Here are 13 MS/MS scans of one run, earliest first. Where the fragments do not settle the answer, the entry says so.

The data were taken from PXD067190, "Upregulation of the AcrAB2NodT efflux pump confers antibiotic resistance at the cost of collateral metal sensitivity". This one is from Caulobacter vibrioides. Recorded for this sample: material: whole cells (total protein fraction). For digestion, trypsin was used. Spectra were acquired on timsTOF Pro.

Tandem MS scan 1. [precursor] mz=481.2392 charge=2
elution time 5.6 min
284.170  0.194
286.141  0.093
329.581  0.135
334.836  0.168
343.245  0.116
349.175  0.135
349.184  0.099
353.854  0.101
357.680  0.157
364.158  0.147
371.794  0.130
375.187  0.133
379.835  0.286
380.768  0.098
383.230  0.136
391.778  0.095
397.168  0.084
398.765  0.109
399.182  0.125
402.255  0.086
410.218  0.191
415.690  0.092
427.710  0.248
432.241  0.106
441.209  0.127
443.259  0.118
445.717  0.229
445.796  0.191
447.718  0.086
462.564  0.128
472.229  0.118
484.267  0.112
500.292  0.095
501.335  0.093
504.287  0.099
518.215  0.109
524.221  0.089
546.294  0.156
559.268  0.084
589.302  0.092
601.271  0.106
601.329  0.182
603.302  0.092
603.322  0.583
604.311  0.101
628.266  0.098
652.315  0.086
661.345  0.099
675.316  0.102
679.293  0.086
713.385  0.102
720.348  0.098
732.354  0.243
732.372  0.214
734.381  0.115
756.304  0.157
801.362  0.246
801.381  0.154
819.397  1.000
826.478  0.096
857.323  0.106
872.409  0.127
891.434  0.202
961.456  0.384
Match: AASETAFHK (very strong, 99%)
Calculated monoisotopic mass: 960.4665 Da
Protein: Pyruvate dehydrogenase E1 component subunit alpha (pdhA, A0A290MWA9)
Protein's organism: Caulobacter vibrioides
What each peak is:
284.170  0.194 (y2)
286.141  0.093 (?)
329.581  0.135 (?)
334.836  0.168 (?)
343.245  0.116 (?)
349.175  0.135 (?)
349.184  0.099 (?)
353.854  0.101 (?)
357.680  0.157 (y6-18^2+)
364.158  0.147 (?)
371.794  0.130 (?)
375.187  0.133 (?)
379.835  0.286 (?)
380.768  0.098 (?)
383.230  0.136 (?)
391.778  0.095 (?)
397.168  0.084 (?)
398.765  0.109 (?)
399.182  0.125 (b8-18^2+)
402.255  0.086 (?)
410.218  0.191 (?)
415.690  0.092 (?)
427.710  0.248 (?)
432.241  0.106 (?)
441.209  0.127 (?)
443.259  0.118 (?)
445.717  0.229 (y8^2+)
445.796  0.191 (?)
447.718  0.086 (?)
462.564  0.128 (?)
472.229  0.118 (p-18^2+)
484.267  0.112 (y4-18)
500.292  0.095 (?)
501.335  0.093 (?)
504.287  0.099 (?)
518.215  0.109 (?)
524.221  0.089 (?)
546.294  0.156 (?)
559.268  0.084 (?)
589.302  0.092 (?)
601.271  0.106 (?)
601.329  0.182 (?)
603.302  0.092 (?)
603.322  0.583 (y5)
604.311  0.101 (?)
628.266  0.098 (?)
652.315  0.086 (?)
661.345  0.099 (?)
675.316  0.102 (?)
679.293  0.086 (?)
713.385  0.102 (?)
720.348  0.098 (?)
732.354  0.243 (?)
732.372  0.214 (?)
734.381  0.115 (?)
756.304  0.157 (?)
801.362  0.246 (?)
801.381  0.154 (y7-18)
819.397  1.000 (y7)
826.478  0.096 (?)
857.323  0.106 (?)
872.409  0.127 (?)
891.434  0.202 (?)
961.456  0.384 (?)

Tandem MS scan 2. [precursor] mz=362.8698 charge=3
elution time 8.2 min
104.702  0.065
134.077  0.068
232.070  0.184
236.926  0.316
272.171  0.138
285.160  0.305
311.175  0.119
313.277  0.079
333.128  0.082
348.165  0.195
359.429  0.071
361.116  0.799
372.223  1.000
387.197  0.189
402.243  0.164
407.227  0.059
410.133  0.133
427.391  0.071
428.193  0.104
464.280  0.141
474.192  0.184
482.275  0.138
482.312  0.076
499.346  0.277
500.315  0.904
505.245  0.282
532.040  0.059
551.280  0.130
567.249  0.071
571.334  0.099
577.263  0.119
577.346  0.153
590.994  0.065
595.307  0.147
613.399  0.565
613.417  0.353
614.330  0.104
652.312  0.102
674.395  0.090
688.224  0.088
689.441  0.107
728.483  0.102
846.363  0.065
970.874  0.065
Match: C[Carbamidomethyl]AEILKPGAK (very strong, 99%)
Calculated monoisotopic mass: 1085.5903 Da
What each peak is:
104.702  0.065 (?)
134.077  0.068 (?)
232.070  0.184 (b2)
236.926  0.316 (?)
272.171  0.138 (?)
285.160  0.305 (?)
311.175  0.119 (?)
313.277  0.079 (?)
333.128  0.082 (?)
348.165  0.195 (?)
359.429  0.071 (?)
361.116  0.799 (b3)
372.223  1.000 (y4)
387.197  0.189 (?)
402.243  0.164 (?)
407.227  0.059 (?)
410.133  0.133 (?)
427.391  0.071 (?)
428.193  0.104 (?)
464.280  0.141 (?)
474.192  0.184 (b4)
482.275  0.138 (?)
482.312  0.076 (?)
499.346  0.277 (?)
500.315  0.904 (y5)
505.245  0.282 (?)
532.040  0.059 (?)
551.280  0.130 (?)
567.249  0.071 (?)
571.334  0.099 (?)
577.263  0.119 (?)
577.346  0.153 (?)
590.994  0.065 (?)
595.307  0.147 (?)
613.399  0.565 (y6)
613.417  0.353 (?)
614.330  0.104 (?)
652.312  0.102 (?)
674.395  0.090 (?)
688.224  0.088 (?)
689.441  0.107 (?)
728.483  0.102 (?)
846.363  0.065 (?)
970.874  0.065 (?)

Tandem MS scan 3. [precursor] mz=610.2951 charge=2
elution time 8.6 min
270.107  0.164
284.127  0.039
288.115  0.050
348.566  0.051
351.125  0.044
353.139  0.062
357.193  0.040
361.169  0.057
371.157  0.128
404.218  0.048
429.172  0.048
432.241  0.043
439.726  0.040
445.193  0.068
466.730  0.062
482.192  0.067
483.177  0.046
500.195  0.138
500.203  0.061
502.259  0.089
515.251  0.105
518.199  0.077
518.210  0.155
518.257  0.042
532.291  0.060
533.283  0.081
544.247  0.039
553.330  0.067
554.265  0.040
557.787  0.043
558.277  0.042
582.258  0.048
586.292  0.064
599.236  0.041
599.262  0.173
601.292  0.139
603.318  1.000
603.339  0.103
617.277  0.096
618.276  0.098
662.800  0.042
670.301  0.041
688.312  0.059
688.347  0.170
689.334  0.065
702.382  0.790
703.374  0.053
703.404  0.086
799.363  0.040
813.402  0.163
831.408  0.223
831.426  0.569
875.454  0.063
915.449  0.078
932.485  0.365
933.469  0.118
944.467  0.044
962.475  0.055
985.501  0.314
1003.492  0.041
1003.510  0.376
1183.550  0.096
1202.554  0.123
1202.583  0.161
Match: DTATEVAQQTR (very strong, 99%)
Calculated monoisotopic mass: 1218.5840 Da
Protein: DUF883 domain-containing protein (CC_3466, Q9A2U0)
Protein's organism: Caulobacter vibrioides
What each peak is:
270.107  0.164 (b3-18)
284.127  0.039 (?)
288.115  0.050 (b3)
348.566  0.051 (?)
351.125  0.044 (?)
353.139  0.062 (?)
357.193  0.040 (?)
361.169  0.057 (?)
371.157  0.128 (b4-18)
404.218  0.048 (y3)
429.172  0.048 (?)
432.241  0.043 (?)
439.726  0.040 (?)
445.193  0.068 (?)
466.730  0.062 (?)
482.192  0.067 (?)
483.177  0.046 (?)
500.195  0.138 (?)
500.203  0.061 (b5-18)
502.259  0.089 (y9^2+)
515.251  0.105 (y4-17)
518.199  0.077 (?)
518.210  0.155 (b5)
518.257  0.042 (?)
532.291  0.060 (y4)
533.283  0.081 (?)
544.247  0.039 (?)
553.330  0.067 (?)
554.265  0.040 (?)
557.787  0.043 (?)
558.277  0.042 (?)
582.258  0.048 (?)
586.292  0.064 (y5-17)
599.236  0.041 (?)
599.262  0.173 (b6-18)
601.292  0.139 (p-18^2+)
603.318  1.000 (y5)
603.339  0.103 (?)
617.277  0.096 (b6)
618.276  0.098 (?)
662.800  0.042 (?)
670.301  0.041 (b7-18)
688.312  0.059 (b7)
688.347  0.170 (?)
689.334  0.065 (?)
702.382  0.790 (y6)
703.374  0.053 (?)
703.404  0.086 (?)
799.363  0.040 (?)
813.402  0.163 (?)
831.408  0.223 (?)
831.426  0.569 (y7)
875.454  0.063 (?)
915.449  0.078 (y8-17)
932.485  0.365 (y8)
933.469  0.118 (?)
944.467  0.044 (?)
962.475  0.055 (?)
985.501  0.314 (y9-18)
1003.492  0.041 (?)
1003.510  0.376 (y9)
1183.550  0.096 (?)
1202.554  0.123 (?)
1202.583  0.161 (?)

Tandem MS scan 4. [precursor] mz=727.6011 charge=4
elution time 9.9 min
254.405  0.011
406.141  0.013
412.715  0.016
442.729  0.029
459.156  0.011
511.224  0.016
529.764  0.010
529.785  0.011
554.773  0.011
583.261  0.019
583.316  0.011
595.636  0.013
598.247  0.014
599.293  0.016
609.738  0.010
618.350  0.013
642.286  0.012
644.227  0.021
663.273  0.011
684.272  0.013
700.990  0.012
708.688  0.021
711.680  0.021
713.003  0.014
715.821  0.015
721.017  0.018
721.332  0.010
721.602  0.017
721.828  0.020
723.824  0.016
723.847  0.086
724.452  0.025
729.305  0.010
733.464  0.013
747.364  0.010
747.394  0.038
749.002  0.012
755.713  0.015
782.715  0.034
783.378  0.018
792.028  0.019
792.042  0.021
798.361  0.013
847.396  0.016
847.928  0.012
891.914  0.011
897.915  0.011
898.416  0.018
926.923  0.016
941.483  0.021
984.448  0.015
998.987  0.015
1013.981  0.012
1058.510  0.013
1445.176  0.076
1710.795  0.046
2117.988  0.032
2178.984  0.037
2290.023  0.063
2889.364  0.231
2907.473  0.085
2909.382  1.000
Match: SMNNVGRPTRPEAANDAANGHETLTGAR (strong, 90%)
Calculated monoisotopic mass: 2906.3802 Da
Protein: Probable glycine dehydrogenase (decarboxylating) subunit 2 (gcvPB, A0A290MPS1)
Protein's organism: Caulobacter vibrioides
What each peak is:
254.405  0.011 (?)
406.141  0.013 (?)
412.715  0.016 (?)
442.729  0.029 (y8^2+)
459.156  0.011 (?)
511.224  0.016 (?)
529.764  0.010 (?)
529.785  0.011 (?)
554.773  0.011 (y11-18^2+)
583.261  0.019 (?)
583.316  0.011 (?)
595.636  0.013 (?)
598.247  0.014 (?)
599.293  0.016 (y12^2+)
609.738  0.010 (?)
618.350  0.013 (y6)
642.286  0.012 (?)
644.227  0.021 (?)
663.273  0.011 (?)
684.272  0.013 (?)
700.990  0.012 (?)
708.688  0.021 (?)
711.680  0.021 (?)
713.003  0.014 (?)
715.821  0.015 (?)
721.017  0.018 (b21^3+)
721.332  0.010 (?)
721.602  0.017 (?)
721.828  0.020 (?)
723.824  0.016 (?)
723.847  0.086 (?)
724.452  0.025 (?)
729.305  0.010 (?)
733.464  0.013 (?)
747.364  0.010 (?)
747.394  0.038 (y7)
749.002  0.012 (?)
755.713  0.015 (?)
782.715  0.034 (?)
783.378  0.018 (?)
792.028  0.019 (?)
792.042  0.021 (?)
798.361  0.013 (?)
847.396  0.016 (b16-17^2+)
847.928  0.012 (?)
891.914  0.011 (?)
897.915  0.011 (y18^2+)
898.416  0.018 (y18^2+ isotope)
926.923  0.016 (b18^2+)
941.483  0.021 (y9)
984.448  0.015 (?)
998.987  0.015 (?)
1013.981  0.012 (?)
1058.510  0.013 (?)
1445.176  0.076 (?)
1710.795  0.046 (b16)
2117.988  0.032 (?)
2178.984  0.037 (?)
2290.023  0.063 (b22)
2889.364  0.231 (?)
2907.473  0.085 (?)
2909.382  1.000 (?)

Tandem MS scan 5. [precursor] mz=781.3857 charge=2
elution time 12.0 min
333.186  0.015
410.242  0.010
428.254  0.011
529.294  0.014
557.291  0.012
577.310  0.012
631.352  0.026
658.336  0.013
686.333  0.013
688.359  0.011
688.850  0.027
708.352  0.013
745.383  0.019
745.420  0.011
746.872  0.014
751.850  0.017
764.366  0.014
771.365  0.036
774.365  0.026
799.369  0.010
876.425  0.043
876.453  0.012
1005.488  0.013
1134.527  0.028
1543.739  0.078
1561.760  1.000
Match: ADKLEEMNGQISAR (strong, 90%)
Calculated monoisotopic mass: 1560.7566 Da
What each peak is:
333.186  0.015 (y3)
410.242  0.010 (b4-18)
428.254  0.011 (b4)
529.294  0.014 (a5)
557.291  0.012 (b5)
577.310  0.012 (?)
631.352  0.026 (y6)
658.336  0.013 (a6)
686.333  0.013 (b6)
688.359  0.011 (y12^2+)
688.850  0.027 (?)
708.352  0.013 (?)
745.383  0.019 (y7)
745.420  0.011 (?)
746.872  0.014 (?)
751.850  0.017 (?)
764.366  0.014 (?)
771.365  0.036 (?)
774.365  0.026 (?)
799.369  0.010 (b7-18)
876.425  0.043 (y8)
876.453  0.012 (?)
1005.488  0.013 (y9)
1134.527  0.028 (y10)
1543.739  0.078 (?)
1561.760  1.000 (p)

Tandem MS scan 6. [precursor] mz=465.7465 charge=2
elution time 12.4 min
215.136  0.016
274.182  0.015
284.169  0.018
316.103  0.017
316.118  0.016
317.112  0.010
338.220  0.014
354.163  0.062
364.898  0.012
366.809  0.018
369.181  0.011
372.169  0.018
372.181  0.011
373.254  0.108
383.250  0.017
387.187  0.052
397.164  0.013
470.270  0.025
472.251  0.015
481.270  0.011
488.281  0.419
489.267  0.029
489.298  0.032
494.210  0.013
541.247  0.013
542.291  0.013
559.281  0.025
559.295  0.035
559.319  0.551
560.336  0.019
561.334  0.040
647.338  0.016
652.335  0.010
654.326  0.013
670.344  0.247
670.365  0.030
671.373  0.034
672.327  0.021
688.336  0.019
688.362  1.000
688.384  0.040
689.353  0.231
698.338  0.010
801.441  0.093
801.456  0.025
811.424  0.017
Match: ELEADVVR (very strong, 99%)
Calculated monoisotopic mass: 929.4818 Da
Protein: Polyribonucleotide nucleotidyltransferase (pnp, Q9AC32)
Protein's organism: Caulobacter vibrioides
What each peak is:
215.136  0.016 (a2)
274.182  0.015 (?)
284.169  0.018 (?)
316.103  0.017 (?)
316.118  0.016 (?)
317.112  0.010 (?)
338.220  0.014 (?)
354.163  0.062 (b3-18)
364.898  0.012 (?)
366.809  0.018 (?)
369.181  0.011 (?)
372.169  0.018 (?)
372.181  0.011 (b3)
373.254  0.108 (y3)
383.250  0.017 (?)
387.187  0.052 (?)
397.164  0.013 (?)
470.270  0.025 (y4-18)
472.251  0.015 (?)
481.270  0.011 (?)
488.281  0.419 (y4)
489.267  0.029 (?)
489.298  0.032 (?)
494.210  0.013 (?)
541.247  0.013 (?)
542.291  0.013 (y5-17)
559.281  0.025 (?)
559.295  0.035 (?)
559.319  0.551 (y5)
560.336  0.019 (?)
561.334  0.040 (?)
647.338  0.016 (?)
652.335  0.010 (?)
654.326  0.013 (?)
670.344  0.247 (y6-18)
670.365  0.030 (?)
671.373  0.034 (?)
672.327  0.021 (?)
688.336  0.019 (?)
688.362  1.000 (y6)
688.384  0.040 (?)
689.353  0.231 (?)
698.338  0.010 (?)
801.441  0.093 (y7)
801.456  0.025 (?)
811.424  0.017 (?)

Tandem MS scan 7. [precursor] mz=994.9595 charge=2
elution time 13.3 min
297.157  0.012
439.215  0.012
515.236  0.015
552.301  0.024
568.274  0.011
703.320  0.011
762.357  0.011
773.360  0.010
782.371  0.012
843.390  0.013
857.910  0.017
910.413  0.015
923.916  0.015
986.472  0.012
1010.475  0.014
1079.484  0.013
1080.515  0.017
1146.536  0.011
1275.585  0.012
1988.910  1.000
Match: AAEATAAGAEHVGADDLYEK (strong, 90%)
Calculated monoisotopic mass: 1987.9123 Da
Protein: Large ribosomal subunit protein uL1 (rplA, Q9AAG0)
Protein's organism: Caulobacter vibrioides
What each peak is:
297.157  0.012 (?)
439.215  0.012 (y3)
515.236  0.015 (b6)
552.301  0.024 (y4)
568.274  0.011 (b7-18)
703.320  0.011 (?)
762.357  0.011 (?)
773.360  0.010 (y15^2+)
782.371  0.012 (y6)
843.390  0.013 (b10)
857.910  0.017 (?)
910.413  0.015 (y8)
923.916  0.015 (y18^2+)
986.472  0.012 (?)
1010.475  0.014 (?)
1079.484  0.013 (?)
1080.515  0.017 (?)
1146.536  0.011 (y10)
1275.585  0.012 (y11)
1988.910  1.000 (p)

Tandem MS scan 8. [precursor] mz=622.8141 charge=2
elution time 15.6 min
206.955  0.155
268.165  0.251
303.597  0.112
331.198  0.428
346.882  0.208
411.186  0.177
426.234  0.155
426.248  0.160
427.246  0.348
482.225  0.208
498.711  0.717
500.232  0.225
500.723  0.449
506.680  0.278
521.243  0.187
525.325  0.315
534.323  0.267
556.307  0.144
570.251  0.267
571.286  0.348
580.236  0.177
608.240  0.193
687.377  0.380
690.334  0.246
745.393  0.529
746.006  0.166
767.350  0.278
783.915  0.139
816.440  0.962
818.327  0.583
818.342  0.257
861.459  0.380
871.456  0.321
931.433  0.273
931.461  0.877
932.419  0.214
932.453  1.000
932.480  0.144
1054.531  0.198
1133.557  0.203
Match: EAIDAGYVPGPR (strong, 90%)
Calculated monoisotopic mass: 1243.6197 Da
What each peak is:
206.955  0.155 (?)
268.165  0.251 (?)
303.597  0.112 (?)
331.198  0.428 (?)
346.882  0.208 (?)
411.186  0.177 (b4-18)
426.234  0.155 (?)
426.248  0.160 (y4)
427.246  0.348 (?)
482.225  0.208 (b5-18)
498.711  0.717 (?)
500.232  0.225 (b5)
500.723  0.449 (?)
506.680  0.278 (?)
521.243  0.187 (?)
525.325  0.315 (?)
534.323  0.267 (?)
556.307  0.144 (?)
570.251  0.267 (?)
571.286  0.348 (?)
580.236  0.177 (?)
608.240  0.193 (?)
687.377  0.380 (?)
690.334  0.246 (?)
745.393  0.529 (y7)
746.006  0.166 (?)
767.350  0.278 (?)
783.915  0.139 (?)
816.440  0.962 (y8)
818.327  0.583 (?)
818.342  0.257 (?)
861.459  0.380 (?)
871.456  0.321 (?)
931.433  0.273 (?)
931.461  0.877 (y9)
932.419  0.214 (?)
932.453  1.000 (?)
932.480  0.144 (?)
1054.531  0.198 (?)
1133.557  0.203 (?)

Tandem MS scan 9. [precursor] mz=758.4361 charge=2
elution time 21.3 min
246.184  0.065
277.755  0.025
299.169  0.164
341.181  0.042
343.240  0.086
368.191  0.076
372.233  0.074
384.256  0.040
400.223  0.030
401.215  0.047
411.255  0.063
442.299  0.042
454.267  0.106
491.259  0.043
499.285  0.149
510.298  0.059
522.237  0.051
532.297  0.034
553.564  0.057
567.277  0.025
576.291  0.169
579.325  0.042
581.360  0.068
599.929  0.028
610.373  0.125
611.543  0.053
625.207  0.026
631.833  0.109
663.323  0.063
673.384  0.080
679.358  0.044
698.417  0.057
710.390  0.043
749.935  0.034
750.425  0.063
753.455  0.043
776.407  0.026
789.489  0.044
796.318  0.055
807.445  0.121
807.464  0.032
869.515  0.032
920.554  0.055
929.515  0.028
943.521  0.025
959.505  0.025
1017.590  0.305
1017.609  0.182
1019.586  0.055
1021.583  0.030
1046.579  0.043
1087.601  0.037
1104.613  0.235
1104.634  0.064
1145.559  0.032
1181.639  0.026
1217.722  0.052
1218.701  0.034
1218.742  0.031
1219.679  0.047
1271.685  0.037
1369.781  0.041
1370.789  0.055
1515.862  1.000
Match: AVQISPLPHMPVVK (very strong, 99%)
Calculated monoisotopic mass: 1514.8643 Da
What each peak is:
246.184  0.065 (y2)
277.755  0.025 (?)
299.169  0.164 (b3)
341.181  0.042 (?)
343.240  0.086 (?)
368.191  0.076 (?)
372.233  0.074 (?)
384.256  0.040 (?)
400.223  0.030 (?)
401.215  0.047 (?)
411.255  0.063 (?)
442.299  0.042 (y4)
454.267  0.106 (?)
491.259  0.043 (?)
499.285  0.149 (b5)
510.298  0.059 (?)
522.237  0.051 (?)
532.297  0.034 (?)
553.564  0.057 (?)
567.277  0.025 (?)
576.291  0.169 (internal PLPHM)
579.325  0.042 (b6-17)
581.360  0.068 (?)
599.929  0.028 (?)
610.373  0.125 (?)
611.543  0.053 (?)
625.207  0.026 (?)
631.833  0.109 (?)
663.323  0.063 (?)
673.384  0.080 (y12^2+)
679.358  0.044 (?)
698.417  0.057 (?)
710.390  0.043 (y6)
749.935  0.034 (p-17^2+)
750.425  0.063 (?)
753.455  0.043 (?)
776.407  0.026 (?)
789.489  0.044 (?)
796.318  0.055 (?)
807.445  0.121 (?)
807.464  0.032 (y7)
869.515  0.032 (?)
920.554  0.055 (y8)
929.515  0.028 (?)
943.521  0.025 (b9)
959.505  0.025 (?)
1017.590  0.305 (y9)
1017.609  0.182 (?)
1019.586  0.055 (?)
1021.583  0.030 (?)
1046.579  0.043 (?)
1087.601  0.037 (y10-17)
1104.613  0.235 (y10)
1104.634  0.064 (?)
1145.559  0.032 (?)
1181.639  0.026 (?)
1217.722  0.052 (y11)
1218.701  0.034 (?)
1218.742  0.031 (?)
1219.679  0.047 (?)
1271.685  0.037 (?)
1369.781  0.041 (b13)
1370.789  0.055 (b13 isotope)
1515.862  1.000 (p)

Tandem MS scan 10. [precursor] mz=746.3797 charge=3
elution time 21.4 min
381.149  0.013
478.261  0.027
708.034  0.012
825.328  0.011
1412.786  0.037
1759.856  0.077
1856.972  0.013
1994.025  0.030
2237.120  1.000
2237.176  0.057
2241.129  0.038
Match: DGAHESLDPAIVRPVSDPFSK (weak, 60%)
What each peak is:
381.149  0.013 (b4)
478.261  0.027 (y4)
708.034  0.012 (y20^3+)
825.328  0.011 (b8)
1412.786  0.037 (y13)
1759.856  0.077 (b17)
1856.972  0.013 (y17)
1994.025  0.030 (y18)
2237.120  1.000 (p)
2237.176  0.057 (?)
2241.129  0.038 (?)

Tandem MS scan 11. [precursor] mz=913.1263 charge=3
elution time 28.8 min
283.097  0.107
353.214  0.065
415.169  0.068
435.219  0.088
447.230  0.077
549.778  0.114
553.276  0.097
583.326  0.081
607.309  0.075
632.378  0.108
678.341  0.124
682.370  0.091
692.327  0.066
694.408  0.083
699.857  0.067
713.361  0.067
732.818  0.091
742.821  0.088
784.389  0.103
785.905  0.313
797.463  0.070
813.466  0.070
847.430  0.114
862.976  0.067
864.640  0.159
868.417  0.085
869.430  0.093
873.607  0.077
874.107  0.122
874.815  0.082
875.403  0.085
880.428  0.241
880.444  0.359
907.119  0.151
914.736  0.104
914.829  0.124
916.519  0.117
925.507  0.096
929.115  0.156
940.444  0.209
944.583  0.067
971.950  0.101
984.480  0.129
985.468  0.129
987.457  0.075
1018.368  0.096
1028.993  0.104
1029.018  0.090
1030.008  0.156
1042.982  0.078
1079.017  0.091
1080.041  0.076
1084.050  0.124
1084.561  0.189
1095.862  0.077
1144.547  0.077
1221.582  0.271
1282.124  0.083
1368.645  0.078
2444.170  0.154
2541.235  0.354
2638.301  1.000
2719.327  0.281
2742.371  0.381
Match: VPVGTEVLEEDKETLIADLDHAGMR (strong, 90%)
Calculated monoisotopic mass: 2736.3640 Da
Protein: GTPase Obg (obg, P0CB41)
Protein's organism: Caulobacter vibrioides
What each peak is:
283.097  0.107 (?)
353.214  0.065 (b4)
415.169  0.068 (?)
435.219  0.088 (?)
447.230  0.077 (?)
549.778  0.114 (y10^2+)
553.276  0.097 (?)
583.326  0.081 (?)
607.309  0.075 (?)
632.378  0.108 (?)
678.341  0.124 (?)
682.370  0.091 (b7)
692.327  0.066 (?)
694.408  0.083 (?)
699.857  0.067 (?)
713.361  0.067 (b13^2+)
732.818  0.091 (?)
742.821  0.088 (?)
784.389  0.103 (?)
785.905  0.313 (?)
797.463  0.070 (?)
813.466  0.070 (?)
847.430  0.114 (?)
862.976  0.067 (?)
864.640  0.159 (?)
868.417  0.085 (?)
869.430  0.093 (?)
873.607  0.077 (?)
874.107  0.122 (?)
874.815  0.082 (?)
875.403  0.085 (?)
880.428  0.241 (?)
880.444  0.359 (?)
907.119  0.151 (p-18^3+)
914.736  0.104 (?)
914.829  0.124 (?)
916.519  0.117 (?)
925.507  0.096 (?)
929.115  0.156 (?)
940.444  0.209 (?)
944.583  0.067 (?)
971.950  0.101 (y17^2+)
984.480  0.129 (?)
985.468  0.129 (y9)
987.457  0.075 (?)
1018.368  0.096 (?)
1028.993  0.104 (?)
1029.018  0.090 (?)
1030.008  0.156 (?)
1042.982  0.078 (?)
1079.017  0.091 (?)
1080.041  0.076 (?)
1084.050  0.124 (b20^2+)
1084.561  0.189 (b20^2+ isotope)
1095.862  0.077 (?)
1144.547  0.077 (?)
1221.582  0.271 (y22^2+)
1282.124  0.083 (b24^2+)
1368.645  0.078 (?)
2444.170  0.154 (?)
2541.235  0.354 (y23)
2638.301  1.000 (y24)
2719.327  0.281 (?)
2742.371  0.381 (?)

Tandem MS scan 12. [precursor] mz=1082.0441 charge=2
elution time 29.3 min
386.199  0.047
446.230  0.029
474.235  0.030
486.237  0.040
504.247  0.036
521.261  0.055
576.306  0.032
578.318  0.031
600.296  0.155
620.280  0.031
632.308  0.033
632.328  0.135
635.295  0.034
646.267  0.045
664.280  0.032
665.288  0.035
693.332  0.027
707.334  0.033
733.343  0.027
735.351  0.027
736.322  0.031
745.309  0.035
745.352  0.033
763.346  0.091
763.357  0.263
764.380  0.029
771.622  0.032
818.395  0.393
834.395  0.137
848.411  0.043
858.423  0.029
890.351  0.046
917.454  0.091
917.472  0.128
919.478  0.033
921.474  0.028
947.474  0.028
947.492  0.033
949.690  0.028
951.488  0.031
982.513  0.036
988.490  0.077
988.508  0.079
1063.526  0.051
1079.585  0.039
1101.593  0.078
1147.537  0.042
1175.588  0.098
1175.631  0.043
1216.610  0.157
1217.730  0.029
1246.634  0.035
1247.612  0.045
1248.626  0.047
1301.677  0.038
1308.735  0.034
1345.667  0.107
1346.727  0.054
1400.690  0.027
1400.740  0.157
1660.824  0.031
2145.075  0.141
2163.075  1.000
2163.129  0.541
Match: AGAYVSDVALDIAVGEGASLER (strong, 90%)
Calculated monoisotopic mass: 2162.0855 Da
What each peak is:
386.199  0.047 (?)
446.230  0.029 (?)
474.235  0.030 (?)
486.237  0.040 (?)
504.247  0.036 (?)
521.261  0.055 (?)
576.306  0.032 (?)
578.318  0.031 (?)
600.296  0.155 (y12-17^2+)
620.280  0.031 (?)
632.308  0.033 (?)
632.328  0.135 (y6)
635.295  0.034 (?)
646.267  0.045 (b7-18)
664.280  0.032 (b7)
665.288  0.035 (?)
693.332  0.027 (?)
707.334  0.033 (?)
733.343  0.027 (?)
735.351  0.027 (?)
736.322  0.031 (?)
745.309  0.035 (?)
745.352  0.033 (b8-18)
763.346  0.091 (?)
763.357  0.263 (b8)
764.380  0.029 (?)
771.622  0.032 (?)
818.395  0.393 (y8)
834.395  0.137 (b9)
848.411  0.043 (?)
858.423  0.029 (?)
890.351  0.046 (?)
917.454  0.091 (?)
917.472  0.128 (y9)
919.478  0.033 (a10)
921.474  0.028 (?)
947.474  0.028 (b10)
947.492  0.033 (?)
949.690  0.028 (?)
951.488  0.031 (?)
982.513  0.036 (y19^2+)
988.490  0.077 (?)
988.508  0.079 (y10)
1063.526  0.051 (?)
1079.585  0.039 (?)
1101.593  0.078 (y11)
1147.537  0.042 (?)
1175.588  0.098 (b12)
1175.631  0.043 (?)
1216.610  0.157 (y12)
1217.730  0.029 (?)
1246.634  0.035 (b13)
1247.612  0.045 (?)
1248.626  0.047 (?)
1301.677  0.038 (?)
1308.735  0.034 (?)
1345.667  0.107 (b14)
1346.727  0.054 (?)
1400.690  0.027 (?)
1400.740  0.157 (y14)
1660.824  0.031 (?)
2145.075  0.141 (?)
2163.075  1.000 (p)
2163.129  0.541 (?)

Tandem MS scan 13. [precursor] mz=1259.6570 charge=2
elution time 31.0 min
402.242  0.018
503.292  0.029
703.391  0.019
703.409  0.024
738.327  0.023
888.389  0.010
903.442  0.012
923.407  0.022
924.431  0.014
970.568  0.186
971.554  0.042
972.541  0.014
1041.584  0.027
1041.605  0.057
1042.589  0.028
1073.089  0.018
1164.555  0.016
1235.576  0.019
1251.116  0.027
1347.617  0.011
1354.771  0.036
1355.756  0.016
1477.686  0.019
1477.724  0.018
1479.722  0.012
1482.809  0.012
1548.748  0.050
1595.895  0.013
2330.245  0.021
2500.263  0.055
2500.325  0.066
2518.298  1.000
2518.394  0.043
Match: TSADSLYGQLQAEIAPGLTVTGGLR (very strong, 99%)
Calculated monoisotopic mass: 2517.3075 Da
Protein: TonB-dependent receptor (CC_1750, Q9A7H3)
Protein's organism: Caulobacter vibrioides
What each peak is:
402.242  0.018 (y4)
503.292  0.029 (y5)
703.391  0.019 (?)
703.409  0.024 (y7)
738.327  0.023 (b7)
888.389  0.010 (?)
903.442  0.012 (?)
923.407  0.022 (b9)
924.431  0.014 (?)
970.568  0.186 (y10)
971.554  0.042 (?)
972.541  0.014 (y19^2+)
1041.584  0.027 (?)
1041.605  0.057 (y11)
1042.589  0.028 (?)
1073.089  0.018 (?)
1164.555  0.016 (b11)
1235.576  0.019 (b12)
1251.116  0.027 (?)
1347.617  0.011 (b13-17)
1354.771  0.036 (y14)
1355.756  0.016 (?)
1477.686  0.019 (?)
1477.724  0.018 (b14)
1479.722  0.012 (?)
1482.809  0.012 (y15)
1548.748  0.050 (b15)
1595.895  0.013 (y16)
2330.245  0.021 (y23)
2500.263  0.055 (?)
2500.325  0.066 (?)
2518.298  1.000 (p)
2518.394  0.043 (?)